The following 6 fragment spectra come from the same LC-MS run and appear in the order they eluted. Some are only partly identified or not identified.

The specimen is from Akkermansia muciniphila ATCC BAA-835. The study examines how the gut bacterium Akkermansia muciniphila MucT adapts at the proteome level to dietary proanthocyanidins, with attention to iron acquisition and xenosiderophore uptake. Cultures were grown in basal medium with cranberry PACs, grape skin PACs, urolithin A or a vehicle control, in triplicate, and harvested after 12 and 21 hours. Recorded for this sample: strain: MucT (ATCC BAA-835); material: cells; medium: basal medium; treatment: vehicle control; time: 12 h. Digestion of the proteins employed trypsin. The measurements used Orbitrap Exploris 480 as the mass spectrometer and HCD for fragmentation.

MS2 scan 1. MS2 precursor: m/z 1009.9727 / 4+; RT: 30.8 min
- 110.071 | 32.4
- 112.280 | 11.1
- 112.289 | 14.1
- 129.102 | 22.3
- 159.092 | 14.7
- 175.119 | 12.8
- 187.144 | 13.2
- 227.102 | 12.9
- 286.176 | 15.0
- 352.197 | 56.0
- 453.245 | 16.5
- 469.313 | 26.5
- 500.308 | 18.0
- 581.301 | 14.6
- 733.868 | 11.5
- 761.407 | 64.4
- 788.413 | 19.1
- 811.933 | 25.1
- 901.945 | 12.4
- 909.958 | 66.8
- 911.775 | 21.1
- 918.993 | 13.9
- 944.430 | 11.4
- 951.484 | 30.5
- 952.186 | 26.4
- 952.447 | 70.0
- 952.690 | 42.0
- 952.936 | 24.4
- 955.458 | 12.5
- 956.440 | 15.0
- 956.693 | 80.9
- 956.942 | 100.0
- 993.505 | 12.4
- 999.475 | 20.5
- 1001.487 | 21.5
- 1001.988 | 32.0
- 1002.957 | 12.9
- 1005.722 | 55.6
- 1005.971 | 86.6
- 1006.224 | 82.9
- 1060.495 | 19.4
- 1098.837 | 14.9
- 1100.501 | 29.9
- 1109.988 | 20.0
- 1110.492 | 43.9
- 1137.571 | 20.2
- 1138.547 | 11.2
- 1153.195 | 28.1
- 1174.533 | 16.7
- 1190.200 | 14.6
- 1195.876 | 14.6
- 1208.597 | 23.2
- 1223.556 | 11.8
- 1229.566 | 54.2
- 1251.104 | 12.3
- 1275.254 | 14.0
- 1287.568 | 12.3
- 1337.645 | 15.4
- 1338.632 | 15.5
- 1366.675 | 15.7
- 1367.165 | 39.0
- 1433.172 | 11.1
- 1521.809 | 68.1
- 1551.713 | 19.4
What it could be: {"TLHTQYDWEMPEWVRMDPQQKEAWYNYHKAR": "very likely"}
Modifications: none
Assignments:
- 110.071 | 32.4 "immonium H"
- 112.280 | 11.1 "unknown"
- 112.289 | 14.1 "unknown"
- 129.102 | 22.3 "unknown"
- 159.092 | 14.7 "immonium W"
- 175.119 | 12.8 "y1"
- 187.144 | 13.2 "a2"
- 227.102 | 12.9 "unknown"
- 286.176 | 15.0 "unknown"
- 352.197 | 56.0 "b3"
- 453.245 | 16.5 "b4"
- 469.313 | 26.5 "unknown"
- 500.308 | 18.0 "unknown"
- 581.301 | 14.6 "b5"
- 733.868 | 11.5 "unknown"
- 761.407 | 64.4 "unknown"
- 788.413 | 19.1 "y6"
- 811.933 | 25.1 "unknown"
- 901.945 | 12.4 "unknown"
- 909.958 | 66.8 "y14²⁺"
- 911.775 | 21.1 "unknown"
- 918.993 | 13.9 "unknown"
- 944.430 | 11.4 "unknown"
- 951.484 | 30.5 "y7"
- 952.186 | 26.4 "unknown"
- 952.447 | 70.0 "unknown"
- 952.690 | 42.0 "unknown"
- 952.936 | 24.4 "unknown"
- 955.458 | 12.5 "unknown"
- 956.440 | 15.0 "y29⁴⁺"
- 956.693 | 80.9 "unknown"
- 956.942 | 100.0 "unknown"
- 993.505 | 12.4 "unknown"
- 999.475 | 20.5 "unknown"
- 1001.487 | 21.5 "unknown"
- 1001.988 | 32.0 "unknown"
- 1002.957 | 12.9 "unknown"
- 1005.722 | 55.6 "parent-NH3⁴⁺"
- 1005.971 | 86.6 "parent-NH3⁴⁺+i"
- 1006.224 | 82.9 "parent-NH3⁴⁺+2i"
- 1060.495 | 19.4 "unknown"
- 1098.837 | 14.9 "unknown"
- 1100.501 | 29.9 "unknown"
- 1109.988 | 20.0 "b17²⁺"
- 1110.492 | 43.9 "b17²⁺+i"
- 1137.571 | 20.2 "y8"
- 1138.547 | 11.2 "unknown"
- 1153.195 | 28.1 "unknown"
- 1174.533 | 16.7 "b9"
- 1190.200 | 14.6 "unknown"
- 1195.876 | 14.6 "unknown"
- 1208.597 | 23.2 "y9"
- 1223.556 | 11.8 "unknown"
- 1229.566 | 54.2 "unknown"
- 1251.104 | 12.3 "unknown"
- 1275.254 | 14.0 "unknown"
- 1287.568 | 12.3 "b10-H2O"
- 1337.645 | 15.4 "y10"
- 1338.632 | 15.5 "unknown"
- 1366.675 | 15.7 "y21²⁺"
- 1367.165 | 39.0 "y21²⁺+i"
- 1433.172 | 11.1 "unknown"
- 1521.809 | 68.1 "unknown"
- 1551.713 | 19.4 "unknown"

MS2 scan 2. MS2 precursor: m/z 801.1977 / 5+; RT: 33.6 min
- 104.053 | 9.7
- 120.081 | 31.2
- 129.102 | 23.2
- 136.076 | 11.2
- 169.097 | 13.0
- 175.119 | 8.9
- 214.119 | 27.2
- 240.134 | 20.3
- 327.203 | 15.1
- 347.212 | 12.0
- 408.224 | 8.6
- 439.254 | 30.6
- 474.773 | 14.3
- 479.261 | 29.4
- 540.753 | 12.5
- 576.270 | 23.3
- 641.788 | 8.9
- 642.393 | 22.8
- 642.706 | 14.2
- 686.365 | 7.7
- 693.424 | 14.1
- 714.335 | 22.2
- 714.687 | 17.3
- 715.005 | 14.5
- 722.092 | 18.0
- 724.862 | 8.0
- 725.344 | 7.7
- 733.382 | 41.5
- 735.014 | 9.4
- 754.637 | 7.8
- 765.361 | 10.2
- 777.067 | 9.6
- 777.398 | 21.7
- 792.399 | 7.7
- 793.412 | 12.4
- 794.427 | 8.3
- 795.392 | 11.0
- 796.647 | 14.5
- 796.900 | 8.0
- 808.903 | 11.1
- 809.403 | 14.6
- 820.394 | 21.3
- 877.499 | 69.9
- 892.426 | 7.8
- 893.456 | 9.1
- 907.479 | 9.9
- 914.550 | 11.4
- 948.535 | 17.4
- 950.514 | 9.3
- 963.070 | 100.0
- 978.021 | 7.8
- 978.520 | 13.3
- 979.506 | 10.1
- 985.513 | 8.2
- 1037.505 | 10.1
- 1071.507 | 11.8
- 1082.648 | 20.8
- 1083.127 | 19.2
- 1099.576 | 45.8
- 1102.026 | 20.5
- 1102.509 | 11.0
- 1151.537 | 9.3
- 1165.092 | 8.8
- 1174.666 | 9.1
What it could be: {"VNLIGEHTDYNNGFVMPMALDNHCVVAVAPSPVGKHR": "very likely"}
Modifications: none
Assignments:
- 104.053 | 9.7 "immonium M"
- 120.081 | 31.2 "immonium F"
- 129.102 | 23.2 "unknown"
- 136.076 | 11.2 "immonium Y"
- 169.097 | 13.0 "unknown"
- 175.119 | 8.9 "y1"
- 214.119 | 27.2 "b2"
- 240.134 | 20.3 "unknown"
- 327.203 | 15.1 "b3"
- 347.212 | 12.0 "y6²⁺"
- 408.224 | 8.6 "unknown"
- 439.254 | 30.6 "y8²⁺"
- 474.773 | 14.3 "y9²⁺"
- 479.261 | 29.4 "unknown"
- 540.753 | 12.5 "unknown"
- 576.270 | 23.3 "unknown"
- 641.788 | 8.9 "unknown"
- 642.393 | 22.8 "unknown"
- 642.706 | 14.2 "unknown"
- 686.365 | 7.7 "unknown"
- 693.424 | 14.1 "y6"
- 714.335 | 22.2 "b13²⁺"
- 714.687 | 17.3 "unknown"
- 715.005 | 14.5 "unknown"
- 722.092 | 18.0 "unknown"
- 724.862 | 8.0 "unknown"
- 725.344 | 7.7 "unknown"
- 733.382 | 41.5 "y21³⁺"
- 735.014 | 9.4 "unknown"
- 754.637 | 7.8 "unknown"
- 765.361 | 10.2 "unknown"
- 777.067 | 9.6 "y22³⁺"
- 777.398 | 21.7 "y22³⁺+i"
- 792.399 | 7.7 "unknown"
- 793.412 | 12.4 "unknown"
- 794.427 | 8.3 "unknown"
- 795.392 | 11.0 "unknown"
- 796.647 | 14.5 "unknown"
- 796.900 | 8.0 "unknown"
- 808.903 | 11.1 "unknown"
- 809.403 | 14.6 "unknown"
- 820.394 | 21.3 "unknown"
- 877.499 | 69.9 "y8"
- 892.426 | 7.8 "unknown"
- 893.456 | 9.1 "y17²⁺"
- 907.479 | 9.9 "unknown"
- 914.550 | 11.4 "unknown"
- 948.535 | 17.4 "y9"
- 950.514 | 9.3 "unknown"
- 963.070 | 100.0 "unknown"
- 978.021 | 7.8 "unknown"
- 978.520 | 13.3 "unknown"
- 979.506 | 10.1 "unknown"
- 985.513 | 8.2 "y19²⁺"
- 1037.505 | 10.1 "unknown"
- 1071.507 | 11.8 "unknown"
- 1082.648 | 20.8 "unknown"
- 1083.127 | 19.2 "unknown"
- 1099.576 | 45.8 "y21²⁺"
- 1102.026 | 20.5 "unknown"
- 1102.509 | 11.0 "unknown"
- 1151.537 | 9.3 "unknown"
- 1165.092 | 8.8 "y22²⁺"
- 1174.666 | 9.1 "unknown"

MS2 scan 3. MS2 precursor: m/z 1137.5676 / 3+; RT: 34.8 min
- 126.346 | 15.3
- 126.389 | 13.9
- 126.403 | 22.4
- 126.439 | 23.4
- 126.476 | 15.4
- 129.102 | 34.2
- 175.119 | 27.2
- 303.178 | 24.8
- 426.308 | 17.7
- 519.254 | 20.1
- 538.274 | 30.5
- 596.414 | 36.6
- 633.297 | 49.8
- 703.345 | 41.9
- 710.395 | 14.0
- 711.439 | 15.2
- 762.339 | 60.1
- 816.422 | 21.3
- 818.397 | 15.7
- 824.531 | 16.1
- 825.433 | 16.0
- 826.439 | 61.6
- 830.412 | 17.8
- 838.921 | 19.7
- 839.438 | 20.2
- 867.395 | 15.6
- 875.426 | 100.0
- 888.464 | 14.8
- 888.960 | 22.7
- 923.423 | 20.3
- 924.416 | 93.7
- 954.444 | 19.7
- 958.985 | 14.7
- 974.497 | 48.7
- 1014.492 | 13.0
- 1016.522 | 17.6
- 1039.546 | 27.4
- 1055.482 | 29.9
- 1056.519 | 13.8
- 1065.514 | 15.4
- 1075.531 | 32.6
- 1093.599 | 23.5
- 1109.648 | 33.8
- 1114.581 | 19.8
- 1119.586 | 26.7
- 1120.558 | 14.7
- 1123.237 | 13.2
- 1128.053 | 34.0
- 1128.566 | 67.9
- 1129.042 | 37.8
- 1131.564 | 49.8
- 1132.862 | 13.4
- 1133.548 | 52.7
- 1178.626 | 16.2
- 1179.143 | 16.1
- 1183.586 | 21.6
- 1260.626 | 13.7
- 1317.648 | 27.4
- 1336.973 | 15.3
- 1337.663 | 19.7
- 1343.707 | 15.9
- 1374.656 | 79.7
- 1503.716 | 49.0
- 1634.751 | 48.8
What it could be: {"FAYEDVKSVVRDEATGLFTVKTSGQNYETR": "toss-up"}
Assignments:
- 126.346 | 15.3 "unknown"
- 126.389 | 13.9 "unknown"
- 126.403 | 22.4 "unknown"
- 126.439 | 23.4 "unknown"
- 126.476 | 15.4 "unknown"
- 129.102 | 34.2 "unknown"
- 175.119 | 27.2 "y1"
- 303.178 | 24.8 "unknown"
- 426.308 | 17.7 "unknown"
- 519.254 | 20.1 "unknown"
- 538.274 | 30.5 "unknown"
- 596.414 | 36.6 "unknown"
- 633.297 | 49.8 "unknown"
- 703.345 | 41.9 "unknown"
- 710.395 | 14.0 "unknown"
- 711.439 | 15.2 "unknown"
- 762.339 | 60.1 "unknown"
- 816.422 | 21.3 "unknown"
- 818.397 | 15.7 "unknown"
- 824.531 | 16.1 "unknown"
- 825.433 | 16.0 "unknown"
- 826.439 | 61.6 "unknown"
- 830.412 | 17.8 "unknown"
- 838.921 | 19.7 "unknown"
- 839.438 | 20.2 "unknown"
- 867.395 | 15.6 "y7"
- 875.426 | 100.0 "b16-H2O²⁺"
- 888.464 | 14.8 "unknown"
- 888.960 | 22.7 "unknown"
- 923.423 | 20.3 "b8-NH3"
- 924.416 | 93.7 "unknown"
- 954.444 | 19.7 "y8"
- 958.985 | 14.7 "unknown"
- 974.497 | 48.7 "unknown"
- 1014.492 | 13.0 "unknown"
- 1016.522 | 17.6 "unknown"
- 1039.546 | 27.4 "unknown"
- 1055.482 | 29.9 "y9"
- 1056.519 | 13.8 "b19-NH3²⁺"
- 1065.514 | 15.4 "unknown"
- 1075.531 | 32.6 "unknown"
- 1093.599 | 23.5 "unknown"
- 1109.648 | 33.8 "unknown"
- 1114.581 | 19.8 "b20²⁺"
- 1119.586 | 26.7 "unknown"
- 1120.558 | 14.7 "b10-H2O"
- 1123.237 | 13.2 "unknown"
- 1128.053 | 34.0 "y20-H2O²⁺"
- 1128.566 | 67.9 "y20-NH3²⁺"
- 1129.042 | 37.8 "unknown"
- 1131.564 | 49.8 "parent-H2O³⁺"
- 1132.862 | 13.4 "unknown"
- 1133.548 | 52.7 "unknown"
- 1178.626 | 16.2 "b21²⁺"
- 1179.143 | 16.1 "unknown"
- 1183.586 | 21.6 "y10"
- 1260.626 | 13.7 "unknown"
- 1317.648 | 27.4 "unknown"
- 1336.973 | 15.3 "unknown"
- 1337.663 | 19.7 "unknown"
- 1343.707 | 15.9 "y24²⁺"
- 1374.656 | 79.7 "unknown"
- 1503.716 | 49.0 "unknown"
- 1634.751 | 48.8 "unknown"

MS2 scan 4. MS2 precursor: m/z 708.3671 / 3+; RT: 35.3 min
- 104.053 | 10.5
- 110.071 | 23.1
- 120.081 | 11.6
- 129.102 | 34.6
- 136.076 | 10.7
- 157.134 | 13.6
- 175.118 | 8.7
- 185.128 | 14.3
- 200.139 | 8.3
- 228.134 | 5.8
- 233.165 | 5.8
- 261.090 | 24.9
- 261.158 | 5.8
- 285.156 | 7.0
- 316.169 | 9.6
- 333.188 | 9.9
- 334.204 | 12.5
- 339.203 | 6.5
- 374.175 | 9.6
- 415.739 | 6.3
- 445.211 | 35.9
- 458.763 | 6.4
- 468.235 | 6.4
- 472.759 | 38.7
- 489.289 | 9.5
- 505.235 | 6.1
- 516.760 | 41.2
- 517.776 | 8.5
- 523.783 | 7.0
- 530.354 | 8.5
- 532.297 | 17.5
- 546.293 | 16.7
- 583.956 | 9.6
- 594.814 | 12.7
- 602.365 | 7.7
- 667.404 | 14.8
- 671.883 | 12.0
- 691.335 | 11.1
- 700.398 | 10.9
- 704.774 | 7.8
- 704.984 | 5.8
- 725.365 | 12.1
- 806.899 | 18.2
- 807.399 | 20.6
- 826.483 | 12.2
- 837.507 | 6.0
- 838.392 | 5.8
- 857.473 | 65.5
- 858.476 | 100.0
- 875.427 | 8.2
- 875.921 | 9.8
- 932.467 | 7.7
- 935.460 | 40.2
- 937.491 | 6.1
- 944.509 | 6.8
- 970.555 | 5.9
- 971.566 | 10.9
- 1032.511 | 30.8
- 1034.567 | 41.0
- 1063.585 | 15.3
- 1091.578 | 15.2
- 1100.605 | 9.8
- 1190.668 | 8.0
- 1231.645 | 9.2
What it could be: {"RFILHYNFPPFSVGDTGR": "near certain"}
Modifications: none
Assignments:
- 104.053 | 10.5 "unknown"
- 110.071 | 23.1 "immonium H"
- 120.081 | 11.6 "immonium F"
- 129.102 | 34.6 "unknown"
- 136.076 | 10.7 "immonium Y"
- 157.134 | 13.6 "unknown"
- 175.118 | 8.7 "y1"
- 185.128 | 14.3 "unknown"
- 200.139 | 8.3 "unknown"
- 228.134 | 5.8 "unknown"
- 233.165 | 5.8 "unknown"
- 261.090 | 24.9 "unknown"
- 261.158 | 5.8 "unknown"
- 285.156 | 7.0 "unknown"
- 316.169 | 9.6 "unknown"
- 333.188 | 9.9 "y3"
- 334.204 | 12.5 "b5²⁺"
- 339.203 | 6.5 "unknown"
- 374.175 | 9.6 "unknown"
- 415.739 | 6.3 "b6²⁺"
- 445.211 | 35.9 "unknown"
- 458.763 | 6.4 "unknown"
- 468.235 | 6.4 "y9²⁺"
- 472.759 | 38.7 "b7²⁺"
- 489.289 | 9.5 "unknown"
- 505.235 | 6.1 "y5"
- 516.760 | 41.2 "y10²⁺"
- 517.776 | 8.5 "unknown"
- 523.783 | 7.0 "unknown"
- 530.354 | 8.5 "unknown"
- 532.297 | 17.5 "unknown"
- 546.293 | 16.7 "b8²⁺"
- 583.956 | 9.6 "unknown"
- 594.814 | 12.7 "b9²⁺"
- 602.365 | 7.7 "unknown"
- 667.404 | 14.8 "b5"
- 671.883 | 12.0 "unknown"
- 691.335 | 11.1 "y7"
- 700.398 | 10.9 "unknown"
- 704.774 | 7.8 "unknown"
- 704.984 | 5.8 "unknown"
- 725.365 | 12.1 "unknown"
- 806.899 | 18.2 "unknown"
- 807.399 | 20.6 "unknown"
- 826.483 | 12.2 "unknown"
- 837.507 | 6.0 "unknown"
- 838.392 | 5.8 "unknown"
- 857.473 | 65.5 "unknown"
- 858.476 | 100.0 "unknown"
- 875.427 | 8.2 "unknown"
- 875.921 | 9.8 "unknown"
- 932.467 | 7.7 "unknown"
- 935.460 | 40.2 "y9"
- 937.491 | 6.1 "unknown"
- 944.509 | 6.8 "b7"
- 970.555 | 5.9 "unknown"
- 971.566 | 10.9 "unknown"
- 1032.511 | 30.8 "y10"
- 1034.567 | 41.0 "unknown"
- 1063.585 | 15.3 "a8"
- 1091.578 | 15.2 "b8"
- 1100.605 | 9.8 "unknown"
- 1190.668 | 8.0 "unknown"
- 1231.645 | 9.2 "unknown"
Probable second peptide in the scan: AIMEIPGVDQLTK/2 at m/z 707.89, with 185.128 -> b2; 316.169 -> b3; 445.211 -> b4; 857.473 -> y8; 970.555 -> y9

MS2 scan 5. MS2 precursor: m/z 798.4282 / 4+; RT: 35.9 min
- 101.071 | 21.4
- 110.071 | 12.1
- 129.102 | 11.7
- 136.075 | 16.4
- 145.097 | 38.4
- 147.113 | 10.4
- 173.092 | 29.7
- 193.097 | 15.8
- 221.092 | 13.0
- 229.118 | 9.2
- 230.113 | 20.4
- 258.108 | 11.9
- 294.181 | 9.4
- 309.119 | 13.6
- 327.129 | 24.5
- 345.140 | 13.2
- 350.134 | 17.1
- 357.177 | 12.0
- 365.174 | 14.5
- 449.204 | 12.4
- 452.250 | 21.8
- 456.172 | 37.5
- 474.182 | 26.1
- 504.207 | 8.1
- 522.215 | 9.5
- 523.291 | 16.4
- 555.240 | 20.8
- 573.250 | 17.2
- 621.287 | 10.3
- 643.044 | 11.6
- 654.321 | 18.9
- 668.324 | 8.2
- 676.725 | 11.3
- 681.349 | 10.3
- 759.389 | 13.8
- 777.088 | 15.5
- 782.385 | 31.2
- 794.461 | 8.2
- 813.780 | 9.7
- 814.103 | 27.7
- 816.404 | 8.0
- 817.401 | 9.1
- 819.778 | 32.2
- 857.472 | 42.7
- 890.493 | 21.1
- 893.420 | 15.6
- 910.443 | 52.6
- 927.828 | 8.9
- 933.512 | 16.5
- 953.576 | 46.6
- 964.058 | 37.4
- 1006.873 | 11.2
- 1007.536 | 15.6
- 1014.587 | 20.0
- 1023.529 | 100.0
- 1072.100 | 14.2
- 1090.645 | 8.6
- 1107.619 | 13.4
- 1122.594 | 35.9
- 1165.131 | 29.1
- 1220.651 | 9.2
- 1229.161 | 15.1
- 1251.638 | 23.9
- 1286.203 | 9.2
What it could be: {"TAGYEVIQDADTPLEKQVAAHPDAVALIVR": "near certain"}
Modifications: none
Assignments:
- 101.071 | 21.4 "immonium Q"
- 110.071 | 12.1 "immonium H"
- 129.102 | 11.7 "unknown"
- 136.075 | 16.4 "immonium Y"
- 145.097 | 38.4 "a2"
- 147.113 | 10.4 "unknown"
- 173.092 | 29.7 "b2"
- 193.097 | 15.8 "int GY-CO"
- 221.092 | 13.0 "int GY"
- 229.118 | 9.2 "int EV"
- 230.113 | 20.4 "b3"
- 258.108 | 11.9 "unknown"
- 294.181 | 9.4 "unknown"
- 309.119 | 13.6 "unknown"
- 327.129 | 24.5 "unknown"
- 345.140 | 13.2 "unknown"
- 350.134 | 17.1 "int GYE"
- 357.177 | 12.0 "int IQD"
- 365.174 | 14.5 "unknown"
- 449.204 | 12.4 "int GYEV"
- 452.250 | 21.8 "unknown"
- 456.172 | 37.5 "unknown"
- 474.182 | 26.1 "unknown"
- 504.207 | 8.1 "b5-H2O"
- 522.215 | 9.5 "b5"
- 523.291 | 16.4 "unknown"
- 555.240 | 20.8 "unknown"
- 573.250 | 17.2 "unknown"
- 621.287 | 10.3 "b6"
- 643.044 | 11.6 "y18³⁺"
- 654.321 | 18.9 "unknown"
- 668.324 | 8.2 "unknown"
- 676.725 | 11.3 "y19³⁺"
- 681.349 | 10.3 "unknown"
- 759.389 | 13.8 "unknown"
- 777.088 | 15.5 "y22³⁺"
- 782.385 | 31.2 "unknown"
- 794.461 | 8.2 "unknown"
- 813.780 | 9.7 "unknown"
- 814.103 | 27.7 "unknown"
- 816.404 | 8.0 "unknown"
- 817.401 | 9.1 "b23³⁺"
- 819.778 | 32.2 "y23³⁺"
- 857.472 | 42.7 "y24³⁺"
- 890.493 | 21.1 "y25³⁺"
- 893.420 | 15.6 "unknown"
- 910.443 | 52.6 "unknown"
- 927.828 | 8.9 "unknown"
- 933.512 | 16.5 "y26³⁺"
- 953.576 | 46.6 "y9"
- 964.058 | 37.4 "y18²⁺"
- 1006.873 | 11.2 "y28³⁺"
- 1007.536 | 15.6 "unknown"
- 1014.587 | 20.0 "y19²⁺"
- 1023.529 | 100.0 "unknown"
- 1072.100 | 14.2 "y20²⁺"
- 1090.645 | 8.6 "y10"
- 1107.619 | 13.4 "y21²⁺"
- 1122.594 | 35.9 "unknown"
- 1165.131 | 29.1 "y22²⁺"
- 1220.651 | 9.2 "y23-NH3²⁺"
- 1229.161 | 15.1 "y23²⁺"
- 1251.638 | 23.9 "unknown"
- 1286.203 | 9.2 "unknown"

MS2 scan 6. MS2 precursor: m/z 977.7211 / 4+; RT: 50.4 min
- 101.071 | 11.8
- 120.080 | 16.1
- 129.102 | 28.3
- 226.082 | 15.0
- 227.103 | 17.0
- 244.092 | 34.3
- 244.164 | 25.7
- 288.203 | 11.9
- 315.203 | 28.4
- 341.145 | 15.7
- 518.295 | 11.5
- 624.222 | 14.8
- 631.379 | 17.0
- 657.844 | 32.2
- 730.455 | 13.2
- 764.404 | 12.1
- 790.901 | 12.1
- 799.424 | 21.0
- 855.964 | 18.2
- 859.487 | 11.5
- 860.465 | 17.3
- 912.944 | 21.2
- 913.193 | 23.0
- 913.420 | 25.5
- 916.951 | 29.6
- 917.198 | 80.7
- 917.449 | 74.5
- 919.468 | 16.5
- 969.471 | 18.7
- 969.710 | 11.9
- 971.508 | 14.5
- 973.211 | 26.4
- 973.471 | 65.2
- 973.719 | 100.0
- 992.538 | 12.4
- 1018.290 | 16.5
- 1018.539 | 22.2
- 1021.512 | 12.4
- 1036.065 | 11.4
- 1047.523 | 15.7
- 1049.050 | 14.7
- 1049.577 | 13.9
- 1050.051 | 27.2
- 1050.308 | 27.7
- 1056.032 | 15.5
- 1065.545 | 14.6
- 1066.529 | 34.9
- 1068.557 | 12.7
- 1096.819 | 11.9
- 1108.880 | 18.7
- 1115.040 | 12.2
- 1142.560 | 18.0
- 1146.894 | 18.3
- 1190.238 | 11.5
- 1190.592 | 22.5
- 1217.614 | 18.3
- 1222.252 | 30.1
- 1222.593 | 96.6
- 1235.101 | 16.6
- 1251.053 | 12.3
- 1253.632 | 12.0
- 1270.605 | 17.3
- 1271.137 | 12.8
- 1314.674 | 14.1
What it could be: {"QDPENGAGSAALEKAWNLCDEKKFDEAMEVLTELR": "very likely"}
Modifications: none
Assignments:
- 101.071 | 11.8 "a1"
- 120.080 | 16.1 "immonium F"
- 129.102 | 28.3 "unknown"
- 226.082 | 15.0 "b2-H2O"
- 227.103 | 17.0 "unknown"
- 244.092 | 34.3 "b2"
- 244.164 | 25.7 "unknown"
- 288.203 | 11.9 "y2"
- 315.203 | 28.4 "unknown"
- 341.145 | 15.7 "b3"
- 518.295 | 11.5 "y4"
- 624.222 | 14.8 "b6-NH3"
- 631.379 | 17.0 "y5"
- 657.844 | 32.2 "unknown"
- 730.455 | 13.2 "y6"
- 764.404 | 12.1 "unknown"
- 790.901 | 12.1 "y13²⁺"
- 799.424 | 21.0 "unknown"
- 855.964 | 18.2 "unknown"
- 859.487 | 11.5 "y7"
- 860.465 | 17.3 "unknown"
- 912.944 | 21.2 "unknown"
- 913.193 | 23.0 "unknown"
- 913.420 | 25.5 "unknown"
- 916.951 | 29.6 "y33⁴⁺"
- 917.198 | 80.7 "y33⁴⁺+i"
- 917.449 | 74.5 "y33⁴⁺+2i"
- 919.468 | 16.5 "y15²⁺"
- 969.471 | 18.7 "unknown"
- 969.710 | 11.9 "unknown"
- 971.508 | 14.5 "unknown"
- 973.211 | 26.4 "parent-H2O⁴⁺"
- 973.471 | 65.2 "parent-NH3⁴⁺"
- 973.719 | 100.0 "parent-NH3⁴⁺+i"
- 992.538 | 12.4 "unknown"
- 1018.290 | 16.5 "unknown"
- 1018.539 | 22.2 "unknown"
- 1021.512 | 12.4 "unknown"
- 1036.065 | 11.4 "unknown"
- 1047.523 | 15.7 "unknown"
- 1049.050 | 14.7 "unknown"
- 1049.577 | 13.9 "unknown"
- 1050.051 | 27.2 "unknown"
- 1050.308 | 27.7 "unknown"
- 1056.032 | 15.5 "unknown"
- 1065.545 | 14.6 "unknown"
- 1066.529 | 34.9 "unknown"
- 1068.557 | 12.7 "unknown"
- 1096.819 | 11.9 "unknown"
- 1108.880 | 18.7 "y30³⁺"
- 1115.040 | 12.2 "unknown"
- 1142.560 | 18.0 "unknown"
- 1146.894 | 18.3 "y31³⁺"
- 1190.238 | 11.5 "unknown"
- 1190.592 | 22.5 "y10"
- 1217.614 | 18.3 "unknown"
- 1222.252 | 30.1 "y33³⁺"
- 1222.593 | 96.6 "y33³⁺+i"
- 1235.101 | 16.6 "y20²⁺"
- 1251.053 | 12.3 "unknown"
- 1253.632 | 12.0 "unknown"
- 1270.605 | 17.3 "y21²⁺"
- 1271.137 | 12.8 "unknown"
- 1314.674 | 14.1 "unknown"